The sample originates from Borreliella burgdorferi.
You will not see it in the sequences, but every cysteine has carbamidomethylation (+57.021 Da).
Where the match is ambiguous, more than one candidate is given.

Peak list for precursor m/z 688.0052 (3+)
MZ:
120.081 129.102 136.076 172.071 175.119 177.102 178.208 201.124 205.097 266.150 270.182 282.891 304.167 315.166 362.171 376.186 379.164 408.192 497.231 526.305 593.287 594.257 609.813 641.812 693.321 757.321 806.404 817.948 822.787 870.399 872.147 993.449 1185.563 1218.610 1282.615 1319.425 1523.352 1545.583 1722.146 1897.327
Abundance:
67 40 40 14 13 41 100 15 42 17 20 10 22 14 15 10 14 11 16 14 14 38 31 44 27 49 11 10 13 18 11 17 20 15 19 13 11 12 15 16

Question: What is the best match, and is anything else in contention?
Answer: GFVFDITPPAFIYGENM(+15.99)K 0.99

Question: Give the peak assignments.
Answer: 120.081 = F immonium, 129.102 = y1-H2O, 136.076 = Y immonium, 177.102 = a2, 205.097 = b2, 266.150 = internal PPA, 304.167 = b3, 362.171 = internal VFD, 376.186 = internal FDI, 379.164 = y6++, 408.192 = y3, 526.305 = internal PPAFI, 593.287 = y10++, 594.257 = y5, 609.813 = y11-CH4SO++, 641.812 = y11++, 693.321 = y6-CH4SO, 757.321 = y6, 806.404 = y7-CH4SO, 870.399 = y7, 1185.563 = y10, 1218.610 = y11-CH4SO, 1282.615 = y11

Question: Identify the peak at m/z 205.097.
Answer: Identity of m/z 205.097: b2 - the first 2 residues (GF), charge 1+.

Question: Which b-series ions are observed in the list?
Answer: b2 and b3.

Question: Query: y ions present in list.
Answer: y3, y5, y6, y7, y10 and y11.